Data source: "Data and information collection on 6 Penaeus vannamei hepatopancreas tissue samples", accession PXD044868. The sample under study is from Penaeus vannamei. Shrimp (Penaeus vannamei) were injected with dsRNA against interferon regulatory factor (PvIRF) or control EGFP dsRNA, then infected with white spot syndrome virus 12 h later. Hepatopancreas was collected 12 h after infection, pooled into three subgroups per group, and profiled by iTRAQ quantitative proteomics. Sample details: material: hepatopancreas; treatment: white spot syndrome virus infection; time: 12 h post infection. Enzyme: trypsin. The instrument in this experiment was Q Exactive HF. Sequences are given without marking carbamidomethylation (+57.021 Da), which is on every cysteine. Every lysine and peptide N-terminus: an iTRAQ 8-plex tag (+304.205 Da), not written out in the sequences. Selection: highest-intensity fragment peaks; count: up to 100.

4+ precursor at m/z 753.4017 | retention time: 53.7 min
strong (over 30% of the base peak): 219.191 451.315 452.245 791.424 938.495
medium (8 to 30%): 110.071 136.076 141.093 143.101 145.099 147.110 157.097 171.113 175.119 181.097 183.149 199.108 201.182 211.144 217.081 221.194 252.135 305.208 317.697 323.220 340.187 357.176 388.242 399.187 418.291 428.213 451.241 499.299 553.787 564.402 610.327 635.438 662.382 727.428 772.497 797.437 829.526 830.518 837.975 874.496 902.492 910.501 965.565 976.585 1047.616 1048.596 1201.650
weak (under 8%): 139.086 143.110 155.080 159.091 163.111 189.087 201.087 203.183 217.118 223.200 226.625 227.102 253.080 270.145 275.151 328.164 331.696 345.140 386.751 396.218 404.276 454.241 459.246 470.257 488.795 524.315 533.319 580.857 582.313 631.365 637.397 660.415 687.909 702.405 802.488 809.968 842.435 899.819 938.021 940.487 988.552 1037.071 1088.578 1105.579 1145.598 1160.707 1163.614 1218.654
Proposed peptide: M(ox)PLEFPTAEGLTDQLAFGHALK (prob. 90%)
Error: -10.6 ppm
Share of listed intensity explained: 46%
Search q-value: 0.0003
Precursor neutral mass: 3009.578 Da
Residues the ladder does not order: P2-L3, G10-T12, D13-Q14
Explained peaks:
Imm-H	110.071
int(PTA-18)	252.135
int(PTA)	270.145
int(PLE)	340.187
int(TDQ)	345.140
int(DQL)	357.176
y4(2+)	386.751
int(PTAE)	399.187
int(DQLA)	428.213
y1	451.315
b1	452.245
y6(2+)	488.795
y7(2+)	524.315
y2	564.402
y8(2+)	580.857
y3	635.438
b3	662.382
y10(2+)	702.405
b4-64	727.428
y4	772.497
b4	791.424
y5	829.526
y13(2+)	837.975
b5-64	874.496
y14(2+)	902.492
a5	910.501
y15(2+)	938.021
b5	938.495
y6	976.585
y16(2+)	988.552
y17(2+)	1037.071
y7	1047.616
y8	1160.707